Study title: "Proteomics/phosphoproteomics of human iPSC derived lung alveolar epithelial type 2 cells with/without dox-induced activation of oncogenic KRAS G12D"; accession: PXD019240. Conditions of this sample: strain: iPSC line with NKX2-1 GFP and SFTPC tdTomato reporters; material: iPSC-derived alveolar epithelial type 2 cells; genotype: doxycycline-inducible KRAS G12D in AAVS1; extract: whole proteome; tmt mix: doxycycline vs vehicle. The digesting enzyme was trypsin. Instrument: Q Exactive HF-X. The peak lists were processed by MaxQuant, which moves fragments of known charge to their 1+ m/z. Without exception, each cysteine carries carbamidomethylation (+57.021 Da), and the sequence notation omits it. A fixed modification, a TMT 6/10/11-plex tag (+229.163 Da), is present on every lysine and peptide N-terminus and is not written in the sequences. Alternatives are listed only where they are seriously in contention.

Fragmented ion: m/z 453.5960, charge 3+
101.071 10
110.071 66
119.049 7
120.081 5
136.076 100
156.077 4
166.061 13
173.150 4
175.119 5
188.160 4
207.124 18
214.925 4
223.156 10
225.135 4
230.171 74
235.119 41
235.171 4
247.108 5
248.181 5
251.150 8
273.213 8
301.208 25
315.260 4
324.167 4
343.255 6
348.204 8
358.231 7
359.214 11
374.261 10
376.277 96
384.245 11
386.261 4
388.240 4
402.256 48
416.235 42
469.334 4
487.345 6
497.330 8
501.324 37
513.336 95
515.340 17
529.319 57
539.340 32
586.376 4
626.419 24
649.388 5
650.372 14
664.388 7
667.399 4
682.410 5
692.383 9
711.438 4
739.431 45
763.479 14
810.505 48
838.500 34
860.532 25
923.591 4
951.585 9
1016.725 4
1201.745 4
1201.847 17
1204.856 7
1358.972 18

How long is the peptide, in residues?
It has 7 residues.

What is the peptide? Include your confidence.
EGLYQYK, probability 99%

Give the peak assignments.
{"376.28": "y(1)", "539.34": "y(2)", "667.40": "y(3)", "359.21": "b(1)", "416.24": "b(2)", "529.32": "b(3)", "692.38": "b(4)", "649.39": "y(3)-H2O", "650.37": "y(3)-NH3", "388.24": "a(2)", "501.32": "a(3)", "664.39": "a(4)", "101.07": "imm Q", "136.08": "imm Y", "230.17": "whole tag"}